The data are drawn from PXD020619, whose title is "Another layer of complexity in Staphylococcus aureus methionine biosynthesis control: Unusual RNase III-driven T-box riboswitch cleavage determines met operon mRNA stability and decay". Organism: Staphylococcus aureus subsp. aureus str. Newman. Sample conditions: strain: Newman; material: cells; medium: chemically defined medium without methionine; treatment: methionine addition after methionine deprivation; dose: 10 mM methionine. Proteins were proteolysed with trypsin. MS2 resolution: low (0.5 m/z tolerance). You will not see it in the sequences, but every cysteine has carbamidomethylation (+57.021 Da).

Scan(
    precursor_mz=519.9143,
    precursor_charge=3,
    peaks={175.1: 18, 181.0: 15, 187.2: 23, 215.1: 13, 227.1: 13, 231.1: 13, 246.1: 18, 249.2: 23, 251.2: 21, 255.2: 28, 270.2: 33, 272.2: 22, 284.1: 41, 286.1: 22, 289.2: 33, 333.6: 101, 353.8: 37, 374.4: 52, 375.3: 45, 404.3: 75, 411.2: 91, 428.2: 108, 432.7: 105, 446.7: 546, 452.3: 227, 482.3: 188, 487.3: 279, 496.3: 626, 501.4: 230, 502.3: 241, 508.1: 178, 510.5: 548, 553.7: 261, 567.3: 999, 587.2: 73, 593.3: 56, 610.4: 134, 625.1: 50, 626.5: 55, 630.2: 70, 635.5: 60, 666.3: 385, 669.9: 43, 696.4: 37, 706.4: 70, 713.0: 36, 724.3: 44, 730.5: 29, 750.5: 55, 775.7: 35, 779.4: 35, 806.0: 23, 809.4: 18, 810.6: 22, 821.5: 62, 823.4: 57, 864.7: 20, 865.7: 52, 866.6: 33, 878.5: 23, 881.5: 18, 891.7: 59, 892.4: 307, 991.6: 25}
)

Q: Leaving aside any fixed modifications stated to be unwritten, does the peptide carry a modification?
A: The answer is no.

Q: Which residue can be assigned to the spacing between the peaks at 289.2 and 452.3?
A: Gap: 163.1 | Match: tyrosine (Y) | Residue mass: 163.1

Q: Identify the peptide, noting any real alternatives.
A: LRSGYEDAVDYNR
ID confidence: 99%
Other possibilities: none found

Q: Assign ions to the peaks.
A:
y1 175.1
b2 270.2
y4++ 284.1
y2 289.2
y5++ 333.6
b6++ 353.8
b7++ 411.2
b8++ 446.7
y3 452.3
y8-H2O++ or y12+++ 482.3
b9-H2O++ 487.3
b9++ 496.3
b10++ 553.7
y4 567.3
b11++ 635.5
y5 666.3
b6 706.4
b7 821.5
b8 892.4
b9 991.6

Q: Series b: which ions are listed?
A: b2, b6, b7, b8, b9, b10 and b11.

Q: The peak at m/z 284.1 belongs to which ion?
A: It is y4++ at m/z 284.1: the last 4 residues (DYNR), charge 2+.

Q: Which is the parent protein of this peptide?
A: 3-hydroxy-3-methylglutaryl coenzyme A synthase (mvaS, A0A0H3KAI2), residues 259 to 271.